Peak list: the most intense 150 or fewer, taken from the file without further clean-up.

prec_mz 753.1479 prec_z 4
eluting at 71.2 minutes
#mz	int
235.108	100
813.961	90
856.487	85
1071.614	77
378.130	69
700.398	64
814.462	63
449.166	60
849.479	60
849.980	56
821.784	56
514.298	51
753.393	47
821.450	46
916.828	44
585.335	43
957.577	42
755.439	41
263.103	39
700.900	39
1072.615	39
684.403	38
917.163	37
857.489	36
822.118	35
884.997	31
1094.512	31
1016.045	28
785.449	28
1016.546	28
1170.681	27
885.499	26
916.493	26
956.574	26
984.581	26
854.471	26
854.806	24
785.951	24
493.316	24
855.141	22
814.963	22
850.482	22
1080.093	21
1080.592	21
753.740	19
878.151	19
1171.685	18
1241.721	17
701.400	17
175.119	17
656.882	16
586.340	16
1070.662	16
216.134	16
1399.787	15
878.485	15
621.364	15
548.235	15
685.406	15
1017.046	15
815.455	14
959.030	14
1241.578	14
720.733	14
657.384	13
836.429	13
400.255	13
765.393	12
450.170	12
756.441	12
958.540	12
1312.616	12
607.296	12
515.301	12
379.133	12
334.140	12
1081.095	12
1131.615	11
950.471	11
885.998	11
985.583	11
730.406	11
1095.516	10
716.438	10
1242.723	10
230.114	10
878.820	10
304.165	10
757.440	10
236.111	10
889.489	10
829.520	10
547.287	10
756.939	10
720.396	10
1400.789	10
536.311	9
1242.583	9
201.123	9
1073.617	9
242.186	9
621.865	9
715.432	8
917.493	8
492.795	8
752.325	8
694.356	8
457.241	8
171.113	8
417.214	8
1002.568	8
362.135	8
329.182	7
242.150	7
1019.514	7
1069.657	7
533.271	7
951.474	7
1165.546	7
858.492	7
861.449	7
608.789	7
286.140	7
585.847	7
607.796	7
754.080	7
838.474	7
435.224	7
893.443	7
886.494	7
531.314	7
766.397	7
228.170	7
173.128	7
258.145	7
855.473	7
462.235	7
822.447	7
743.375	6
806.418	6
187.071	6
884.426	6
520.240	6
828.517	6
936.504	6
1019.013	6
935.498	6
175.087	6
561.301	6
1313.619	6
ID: DFDAVGFVKDFAAGGISAAVSKTAVAPIER
Posterior probability: 99%
Calculated monoisotopic mass: 3008.5607 Da; Error: +0.6 ppm; Backbone bonds with an ion: 23 of 29; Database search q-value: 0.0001; Organism: Drosophila melanogaster; Measured neutral mass: 3008.562 Da; Residues the ladder does not order: D1-F2, G6-V8, G15-I16, P27-E29
Peak labels: internal AV (171.113), y1 (175.119), internal DA (187.071), internal SK (216.134), internal VK (228.170), internal SAA (230.114), a2 (235.108), a2 iso1 (236.111), internal AAV (242.150), internal GIS (258.145), b2 (263.103), internal DAV (286.140), internal VGF (304.165), internal GISA (329.182), internal FDA (334.140), b3 (378.130), b3 iso1 (379.133), internal KTAV (400.255), b4 (449.166), b4 iso1 (450.170), internal KDFA (462.235), y9^2 (492.795), y4 (514.298), y4 iso1 (515.301), a5 (520.240), y10^2 (536.311), b5 (548.235), y5 (585.335), y11^2 (585.847), y5 iso1 (586.340), y12^2 (621.364), y12^2 iso1 (621.865), y13^2 (656.882), y13^2 iso1 (657.384), y6 (684.403), y6 iso1 (685.406), y14^2 (700.398), y14^2 iso1 (700.900), y14^2 iso2 (701.400), y22^3 (720.396), y22^3 iso1 (720.733), y7 (755.439), y7 iso1 (756.441), y7 iso2 (757.440), y16^2 (785.449), y16^2 iso1 (785.951), y17^2 (813.961), y17^2 iso1 (814.462), y17^2 iso2 (814.963), y25^3 (821.450), y25^3 iso1 (821.784), y25^3 iso2 (822.118), y25^3 iso3 (822.447), y8-18 (838.474), y18^2 (849.479), y18^2 iso1 (849.980), y18^2 iso2 (850.482), y26^3 (854.471), y26^3 iso1 (854.806), y26^3 iso2 (855.141), y26^3 iso3 (855.473), y8 (856.487), y8 iso1 (857.489), y8 iso2 (858.492), y27^3 (878.151), y27^3 iso1 (878.485), y27^3 iso2 (878.820), y19^2 (884.997), y19^2 iso1 (885.499), y19^2 iso2 (885.998), y19^2 iso3 (886.494), y28^3 (916.493), y28^3 iso1 (916.828), y28^3 iso2 (917.163), y28^3 iso3 (917.493), y20^2 (958.540), y9 (984.581), y9 iso1 (985.583), y21^2 (1016.045), y21^2 iso1 (1016.546), y21^2 iso2 (1017.046), y10 (1071.614), y10 iso1 (1072.615), y10 iso2 (1073.617), y22^2 (1080.093), y22^2 iso1 (1080.592), y22^2 iso2 (1081.095), b10 (1094.512), b10 iso1 (1095.516), y11 (1170.681), y11 iso1 (1171.685), b11 (1241.578), y12 (1241.721), b11 iso1 (1242.583), y12 iso1 (1242.723), b12 (1312.616), b12 iso1 (1313.619), y14 (1399.787), y14 iso1 (1400.789)
Probable second peptide in the scan: LSSFIGAIAIGDLVK, 2+, precursor 752.44. Ions: b2 (201.123), b4 (435.224), y5 (531.314), y7 (715.432), y8 (828.517), y10 (956.574), y11 (1069.657)

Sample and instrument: organism=Drosophila melanogaster. Experimental condition: material: ovary; genotype: transgenic Zucchini-TurboID; treatment: bait: Zucchini-TurboID; extract: streptavidin-enriched biotinylated peptides. Peptides were generated by digestion with trypsin. These are HCD spectra acquired on Orbitrap Eclipse.